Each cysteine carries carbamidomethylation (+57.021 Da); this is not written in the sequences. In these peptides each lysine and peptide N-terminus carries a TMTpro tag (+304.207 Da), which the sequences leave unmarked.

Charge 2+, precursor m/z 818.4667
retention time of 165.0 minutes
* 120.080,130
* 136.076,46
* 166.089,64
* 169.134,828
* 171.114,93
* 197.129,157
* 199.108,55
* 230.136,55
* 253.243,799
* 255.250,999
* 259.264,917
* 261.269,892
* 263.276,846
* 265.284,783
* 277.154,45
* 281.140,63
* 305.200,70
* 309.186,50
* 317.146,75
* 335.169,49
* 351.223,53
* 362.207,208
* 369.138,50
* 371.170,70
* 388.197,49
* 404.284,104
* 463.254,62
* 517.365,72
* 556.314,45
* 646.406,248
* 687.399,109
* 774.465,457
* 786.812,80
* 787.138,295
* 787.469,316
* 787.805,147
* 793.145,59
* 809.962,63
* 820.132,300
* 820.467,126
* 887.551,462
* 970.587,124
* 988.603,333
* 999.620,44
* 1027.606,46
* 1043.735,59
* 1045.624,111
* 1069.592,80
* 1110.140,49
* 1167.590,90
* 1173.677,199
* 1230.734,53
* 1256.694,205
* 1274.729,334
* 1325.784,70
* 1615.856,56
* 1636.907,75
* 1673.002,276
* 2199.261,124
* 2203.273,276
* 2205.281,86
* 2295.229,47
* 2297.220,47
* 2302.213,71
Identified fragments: 166.09 is y1 +F | 362.21 is y3 +PV | 463.25 is y4 +T | 404.28 is b1 +V | 517.37 is b2 +L | 646.41 is b3 +E | 774.47 is b4 +Q | 887.55 is b5 +L | 988.60 is b6 +T | 1045.62 is b7 +G | 1173.68 is b8 +Q | 1274.73 is b9 +T | 970.59 is b6-H2O | 1027.61 is b7-H2O | 809.96 is precursor-NH3^2+ | 120.08 is immonium F
Proposed peptides:
1. VLEQLTGQTPVF | firm, 99%
Modified residues: only the fixed ones; Calculated monoisotopic mass: 1634.9204 Da; Mass error: -1.0 ppm; Explained intensity: 23%; Bonds covered: 10 of 11; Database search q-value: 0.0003; Order not shown by the fragments: P10-V11

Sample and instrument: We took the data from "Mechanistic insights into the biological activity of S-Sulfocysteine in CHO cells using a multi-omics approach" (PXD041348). The analysed material came from Cricetulus griseus. Sample conditions: run type: fraction series; strain: CHO-K1 GS; material: cells; extract: tryptic peptides, high pH reversed-phase fraction; fraction: fraction 3. The digesting enzyme was trypsin. Acquisition was done on timsTOF Pro.